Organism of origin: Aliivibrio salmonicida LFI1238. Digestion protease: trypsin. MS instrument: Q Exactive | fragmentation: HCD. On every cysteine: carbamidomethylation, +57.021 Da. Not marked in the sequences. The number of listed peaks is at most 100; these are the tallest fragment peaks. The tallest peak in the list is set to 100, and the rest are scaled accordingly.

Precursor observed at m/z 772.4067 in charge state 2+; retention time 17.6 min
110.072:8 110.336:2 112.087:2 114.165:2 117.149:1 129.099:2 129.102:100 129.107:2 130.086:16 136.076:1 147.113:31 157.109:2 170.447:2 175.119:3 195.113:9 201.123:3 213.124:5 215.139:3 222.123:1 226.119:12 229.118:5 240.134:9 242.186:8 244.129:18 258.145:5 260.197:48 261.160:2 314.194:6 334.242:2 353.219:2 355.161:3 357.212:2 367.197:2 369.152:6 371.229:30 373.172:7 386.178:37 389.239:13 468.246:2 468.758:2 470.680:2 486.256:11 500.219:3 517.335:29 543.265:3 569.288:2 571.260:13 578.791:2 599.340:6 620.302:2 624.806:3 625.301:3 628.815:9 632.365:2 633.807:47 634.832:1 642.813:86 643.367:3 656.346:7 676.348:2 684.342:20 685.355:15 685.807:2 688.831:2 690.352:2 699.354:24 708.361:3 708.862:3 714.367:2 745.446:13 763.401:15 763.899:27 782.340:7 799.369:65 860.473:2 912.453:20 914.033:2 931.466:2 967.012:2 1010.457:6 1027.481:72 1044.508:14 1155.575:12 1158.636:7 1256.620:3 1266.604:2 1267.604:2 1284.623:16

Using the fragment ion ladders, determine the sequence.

The 2+ precursor at m/z 772.4067 corresponds to a neutral mass of 1542.799 Da.

Here is the y series, read from the C-terminus and starting from water plus a proton (19.018):
y1 147.113: +128.095 = K
y2 260.197: +113.084 = L/I
y3 389.239: +129.042 = E
y4 517.335: +128.096 = K
y5 632.365: +115.030 = D
y6 745.446: +113.081 = L/I
y7 860.473: +115.027 = D
y? 1158.636: +298.163 = a gap (residues unknown)
End of the y ladder to MH+: 385.17 = a gap (residues unknown)

The b series is read from the N-terminus and starts from a proton (1.007):
b? 386.178: +385.171 = a gap (residues unknown)
b? 500.219: +114.041 = N
b? 571.260: +71.041 = A
b? 684.342: +113.082 = L/I
b? 799.369: +115.027 = D
b? 912.453: +113.084 = L/I
b? 1027.481: +115.028 = D
b? 1155.575: +128.094 = K
b? 1284.623: +129.048 = E
MH+ less water exceeds the last b ion by 241.17, corresponding to possibly K + L/I (order not shown)

The steps fix {385.171}NALDLDKELK, where a mass stands for residues that they leave open. Each L may be isoleucine.

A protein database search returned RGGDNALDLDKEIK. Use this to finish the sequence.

385.171: RGGD, 385.171 by calculation
Calculated mass 1542.800 Da; observed 1542.799 Da.

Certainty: firm
Ions assigned:
112.087,immonium R-NH3
129.102,y1-H2O+
130.086,y1-NH3+
147.113,y1+
201.123,internal-LD-CO
229.118,internal-LD
240.134,internal-KE-H2O
242.186,y2-H2O+
244.129,internal-DK
258.145,internal-KE
260.197,y2+
355.161,internal-DKE-H2O
357.212,internal-LDK
369.152,b4-NH3+
371.229,y3-H2O+
373.172,internal-DKE
386.178,b4+
389.239,y3+
486.256,internal-LDKE
500.219,b5+
517.335,y4+
543.265,a6+
569.288,b11-H2O++
571.260,b6+
632.365,y5+
633.807,b12-H2O++
642.813,b12++
656.346,a7+
684.342,b7+
685.355,y13-H2O++
690.352,b13-H2O++
699.354,b13++
745.446,y6+
763.401,parent-H2O++
763.899,parent-NH3++
782.340,b8-NH3+
799.369,b8+
860.473,y7+
912.453,b9+
1010.457,b10-NH3+
1027.481,b10+
1155.575,b11+
1158.636,y10+
1256.620,a12+
1266.604,b12-H2O+
1267.604,b12-H2O+ isotope
1284.623,b12+